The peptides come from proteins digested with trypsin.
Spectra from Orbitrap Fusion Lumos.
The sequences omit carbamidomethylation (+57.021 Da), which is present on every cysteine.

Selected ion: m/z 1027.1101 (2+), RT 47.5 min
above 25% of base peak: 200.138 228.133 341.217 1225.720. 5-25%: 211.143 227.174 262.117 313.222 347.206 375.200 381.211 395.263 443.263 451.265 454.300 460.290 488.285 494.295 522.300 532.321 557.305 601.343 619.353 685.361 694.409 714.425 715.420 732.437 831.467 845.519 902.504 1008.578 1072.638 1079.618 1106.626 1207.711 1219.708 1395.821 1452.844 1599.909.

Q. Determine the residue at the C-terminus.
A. K (lysine).

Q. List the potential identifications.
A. NILLFGGIPLIAHSILYAK
Probability: 99%

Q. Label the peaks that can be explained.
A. 200.138 a2; 211.143 IP internal; 227.174 IL internal; 228.133 b2; 262.117 FGG internal; 313.222 a3; 341.217 b3; 375.200 LFGG internal; 381.211 y3; 395.263 PLIA internal; 451.265 HSIL internal; 454.300 b4; 494.295 y4; 532.321 PLIAH internal; 619.353 PLIAHS internal; 694.409 y6; 831.467 y7; 902.504 y8; 1207.711 y11-H2O; 1225.720 y11; 1395.821 y13; 1452.844 y14; 1599.909 y15

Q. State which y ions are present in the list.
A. y3, y4, y6, y7, y8, y11, y13, y14 and y15.

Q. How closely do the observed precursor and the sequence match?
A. The expected m/z is 1027.1141, making the error -3.9 ppm.

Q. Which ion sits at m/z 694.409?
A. Assignment for m/z 694.409: y6, i.e. the last 6 residues (SILYAK), charge 1+.